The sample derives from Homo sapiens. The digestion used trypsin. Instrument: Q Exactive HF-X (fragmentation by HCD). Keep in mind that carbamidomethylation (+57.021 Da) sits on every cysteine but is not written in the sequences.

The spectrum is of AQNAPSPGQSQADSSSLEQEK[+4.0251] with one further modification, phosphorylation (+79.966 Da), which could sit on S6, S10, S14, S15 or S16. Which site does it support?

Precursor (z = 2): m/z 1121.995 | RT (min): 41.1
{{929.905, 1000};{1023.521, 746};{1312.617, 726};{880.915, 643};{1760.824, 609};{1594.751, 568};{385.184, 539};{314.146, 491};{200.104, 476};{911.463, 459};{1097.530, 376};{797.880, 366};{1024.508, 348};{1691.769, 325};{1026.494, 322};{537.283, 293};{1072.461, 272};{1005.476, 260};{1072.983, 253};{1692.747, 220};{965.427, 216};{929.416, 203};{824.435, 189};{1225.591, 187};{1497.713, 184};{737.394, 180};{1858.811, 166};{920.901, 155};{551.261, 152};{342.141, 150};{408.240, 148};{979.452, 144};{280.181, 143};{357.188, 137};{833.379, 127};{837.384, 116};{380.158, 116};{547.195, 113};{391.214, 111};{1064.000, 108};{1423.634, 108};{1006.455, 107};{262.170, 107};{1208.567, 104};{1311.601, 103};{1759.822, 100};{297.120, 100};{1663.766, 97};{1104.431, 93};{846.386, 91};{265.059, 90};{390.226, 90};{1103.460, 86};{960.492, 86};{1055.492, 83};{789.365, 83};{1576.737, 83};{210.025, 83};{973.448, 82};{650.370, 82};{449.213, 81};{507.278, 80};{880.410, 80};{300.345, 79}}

AQNAPS[+79.9663]PGQSQADSSSLEQEK[+4.0251], modified at S6. On the basis of y(15)++ at 797.880, y(12)+ at 1312.617 and y(15)+ at 1594.751, the site that fits is S6, not S10. The assignment to S6 agrees with y(8)+ at 911.463, y(12)+ at 1312.617 and y(15)+ at 1594.751, while the assignment to S14 does not. Evidence: y(8)+ at 911.463, y(12)+ at 1312.617 and y(15)+ at 1594.751. Fits S6. Does not fit S15.

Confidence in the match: 99%
What each peak is: 929.905 y(17)++, 1312.617 y(12)+, 880.915 y(17)-H3PO4++, 1760.824 y(17)-H3PO4+, 1594.751 y(15)+, 385.184 b(4)+, 314.146 b(3)+, 200.104 b(2)+, 911.463 y(8)+, 1097.530 y(10)+, 797.880 y(15)++, 1026.494 y(9)+, 537.283 y(4)+, 965.427 y(18)++, 824.435 y(7)+, 1225.591 y(11)+, 1497.713 y(14)+, 737.394 y(6)+, 1858.811 y(17)+, 920.901 y(17)-H2O++, 551.261 b(6)-H3PO4+, 408.240 y(3)+, 280.181 y(2)+, 357.188 a(4)+, 547.195 int PS[+79.9663]PGQ, 391.214 y(3)-NH3+, 262.170 y(2)-H2O+, 1208.567 y(11)-NH3+, 297.120 b(3)-NH3+, 1663.766 y(16)-H3PO4+, 265.059 int PS[+79.9663], 390.226 y(3)-H2O+, 789.365 y(15)-NH3++, 1576.737 y(15)-H2O+, 973.448 y(19)-H3PO4++, 650.370 y(5)+